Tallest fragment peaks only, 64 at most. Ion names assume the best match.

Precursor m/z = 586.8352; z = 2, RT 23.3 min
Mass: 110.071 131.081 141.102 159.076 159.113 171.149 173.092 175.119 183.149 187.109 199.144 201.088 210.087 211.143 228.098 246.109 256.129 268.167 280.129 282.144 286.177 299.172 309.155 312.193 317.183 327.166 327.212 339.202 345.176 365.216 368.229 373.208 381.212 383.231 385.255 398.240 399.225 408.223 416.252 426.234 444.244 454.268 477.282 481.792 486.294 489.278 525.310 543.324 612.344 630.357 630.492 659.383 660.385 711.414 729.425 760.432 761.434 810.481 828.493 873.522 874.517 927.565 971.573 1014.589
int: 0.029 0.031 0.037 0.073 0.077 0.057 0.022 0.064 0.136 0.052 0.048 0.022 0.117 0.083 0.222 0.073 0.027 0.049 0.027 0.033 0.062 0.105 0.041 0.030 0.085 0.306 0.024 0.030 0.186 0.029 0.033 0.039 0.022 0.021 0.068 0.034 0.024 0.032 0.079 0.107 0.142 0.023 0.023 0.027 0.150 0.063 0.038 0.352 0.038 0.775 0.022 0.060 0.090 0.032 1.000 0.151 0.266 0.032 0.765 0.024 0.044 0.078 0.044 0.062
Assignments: 175.12 (y1 +R), 385.26 (y3 +PL), 729.43 (y7), 365.22 (y7++), 828.49 (y8 +V), 927.57 (y9 +V), 1014.59 (y10 +S), 159.08 (b2 +AS), 246.11 (b3 +S), 345.18 (b4 +V), 444.24 (b5 +V), 368.23 (y3-NH3), 711.41 (y7-H2O), 810.48 (y8-H2O), 228.10 (b3-H2O), 327.17 (b4-H2O), 426.23 (b5-H2O), 525.31 (b6-H2O), 131.08 (a2), 317.18 (a4), 416.25 (a5), 159.11 (internal SV-CO), 171.15 (internal VV-CO), 183.15 (internal PL-CO), 187.11 (internal SV), 199.14 (internal VV), 211.14 (internal PL), 256.13 (internal GTP), 268.17 (internal SVV-H2O), 286.18 (internal SVV), 312.19 (internal TPL), 373.21 (internal SSVV)
Shortlist:
1. ASSVVVSGTPLR: 99%
Mods: none; Elemental formula: C50H89N15O17; Monoisotopic mass: 1171.6561 Da; Precursor error: -0.2 ppm; Share of listed intensity explained: 60%; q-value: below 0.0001

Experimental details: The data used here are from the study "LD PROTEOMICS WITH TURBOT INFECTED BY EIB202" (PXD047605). In terms of species, the sample is from Scophthalmus maximus. The sample: material: liver lipid droplets; time: 48 hours post-injection; treatment: PBS injection (control). Peptides were generated by digestion with trypsin. Spectra from Q Exactive HF, fragmentation method HCD.